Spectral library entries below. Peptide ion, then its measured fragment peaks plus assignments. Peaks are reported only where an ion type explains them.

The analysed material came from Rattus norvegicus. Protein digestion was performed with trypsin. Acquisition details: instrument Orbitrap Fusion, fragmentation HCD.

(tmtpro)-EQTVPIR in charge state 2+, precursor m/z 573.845
m/z=158.092, I=18 = y1-NH3
m/z=175.119, I=100 = y1
m/z=305.214, I=28 = whole tag
m/z=368.229, I=58 = y3-NH3
m/z=385.255, I=55 = y3
m/z=406.262, I=13 = a1
m/z=434.258, I=35 = b1
m/z=484.325, I=24 = y4
m/z=562.315, I=33 = b2
m/z=645.352, I=27 = b3-H2O
m/z=663.361, I=52 = b3
m/z=713.430, I=43 = y6
m/z=762.431, I=39 = b4
Posterior probability: 98%

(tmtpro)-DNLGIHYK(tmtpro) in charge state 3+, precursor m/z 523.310
m/z=136.076, I=21 = Y immonium
m/z=228.135, I=7 = int(NL)
m/z=273.135, I=14 = int(HY-CO)
m/z=301.130, I=19 = int(HY)
m/z=305.215, I=34 = whole tag
m/z=376.225, I=12 = y3 2+
m/z=420.242, I=34 = b1
m/z=451.321, I=69 = y1
m/z=506.291, I=4 = a2
m/z=534.285, I=68 = b2
m/z=614.385, I=70 = y2
m/z=619.374, I=13 = a3
m/z=647.369, I=24 = b3
m/z=704.391, I=100 = b4
m/z=751.443, I=18 = y3
m/z=789.479, I=19 = a5
m/z=817.475, I=29 = b5
Posterior probability: 99%

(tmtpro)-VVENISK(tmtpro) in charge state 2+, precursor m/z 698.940
m/z=305.214, I=53 = whole tag
m/z=343.161, I=6 = int(VEN)
m/z=376.288, I=53 = a1
m/z=404.283, I=100 = b1
m/z=451.320, I=45 = y1
m/z=503.351, I=35 = b2
m/z=538.352, I=55 = y2
m/z=632.394, I=25 = b3
m/z=651.436, I=16 = y3
m/z=746.437, I=45 = b4
m/z=765.479, I=18 = y4
m/z=831.525, I=9 = a5
m/z=859.521, I=24 = b5
m/z=894.521, I=13 = y5
m/z=946.548, I=8 = b6
m/z=993.591, I=15 = y6
Posterior probability: 99%

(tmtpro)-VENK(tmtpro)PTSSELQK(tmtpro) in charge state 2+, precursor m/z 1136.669
m/z=305.214, I=100 = whole tag
m/z=376.288, I=33 = a1
m/z=404.283, I=67 = b1
m/z=451.320, I=97 = y1
m/z=533.325, I=28 = b2
m/z=562.352, I=23 = y2-NH3
m/z=579.379, I=34 = y2
m/z=647.367, I=24 = b3
m/z=692.463, I=36 = y3
m/z=847.485, I=17 = b10 2+
m/z=908.533, I=17 = y5
m/z=1079.667, I=44 = b4
m/z=1175.654, I=17 = y8-H2O
m/z=1193.669, I=58 = y8
Posterior probability: 99%

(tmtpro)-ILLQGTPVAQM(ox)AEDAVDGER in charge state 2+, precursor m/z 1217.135
m/z=158.092, I=18 = y1-NH3
m/z=175.119, I=31 = y1
m/z=305.214, I=42 = whole tag
m/z=361.183, I=100 = y3
m/z=390.303, I=60 = a1
m/z=418.298, I=85 = b1
m/z=476.208, I=16 = y4
m/z=531.382, I=87 = b2
m/z=616.472, I=12 = a3
m/z=644.466, I=38 = b3
m/z=646.315, I=57 = y6
m/z=772.525, I=31 = b4
m/z=829.545, I=11 = b5
m/z=930.594, I=16 = b6
m/z=1044.460, I=10 = y10-CH4SO
m/z=1172.514, I=9 = y11-CH4SO
m/z=1439.673, I=31 = y14-CH4SO
Posterior probability: 99%